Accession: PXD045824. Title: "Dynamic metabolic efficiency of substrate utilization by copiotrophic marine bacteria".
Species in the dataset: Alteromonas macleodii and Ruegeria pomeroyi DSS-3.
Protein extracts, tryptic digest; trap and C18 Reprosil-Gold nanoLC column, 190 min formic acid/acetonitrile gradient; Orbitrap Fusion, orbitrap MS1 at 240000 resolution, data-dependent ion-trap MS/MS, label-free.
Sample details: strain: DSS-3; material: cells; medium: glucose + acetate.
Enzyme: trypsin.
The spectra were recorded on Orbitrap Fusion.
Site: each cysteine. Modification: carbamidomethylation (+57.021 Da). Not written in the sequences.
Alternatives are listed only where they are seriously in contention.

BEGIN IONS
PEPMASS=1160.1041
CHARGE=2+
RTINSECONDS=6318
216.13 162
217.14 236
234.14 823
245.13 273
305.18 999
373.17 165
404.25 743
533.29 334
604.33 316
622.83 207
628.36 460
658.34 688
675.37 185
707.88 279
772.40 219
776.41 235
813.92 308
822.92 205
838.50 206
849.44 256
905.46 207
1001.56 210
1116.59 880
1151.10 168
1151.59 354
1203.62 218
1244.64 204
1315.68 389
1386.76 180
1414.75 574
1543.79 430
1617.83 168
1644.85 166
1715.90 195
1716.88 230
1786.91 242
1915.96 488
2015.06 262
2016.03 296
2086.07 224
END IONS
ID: MLVQRPIYDQAVETAAEVASK 0.99
Modified residues: none; Elemental formula: C101H167N27O33S; Explained intensity: 91%; Cleavages seen: 15 of 20; Species: Ruegeria pomeroyi
Interpreted peaks:
234.14,y2+ +SK
305.18,y3+ +A
404.25,y4+ +V
533.29,y5+ +E
604.33,y6+ +A
675.37,y7+ +A
776.41,y8+ +T
905.46,y9+ +E
1203.62,y12+ +QAV
245.13,b2+ +ML
628.36,b5+ +VQR
838.50,b7+ +PI
1001.56,b8+ +Y
1116.59,b9+ +D
1244.64,b10+ +Q
622.83,b10++
1315.68,b11+ +A
658.34,b11++
1414.75,b12+ +V
707.88,b12++
1543.79,b13+ +E
772.40,b13++
1644.85,b14+ +T
822.92,b14++
1786.91,b16+ +AA
1915.96,b17+ +E
2086.07,b19+ +VA
216.13,y2-H2O+
813.92,b14-H2O++
849.44,b15-H2O++
217.14,a2+
1386.76,a12+
1151.10,precursor-H2O++
1151.59,precursor-NH3++
373.17,internal ETAA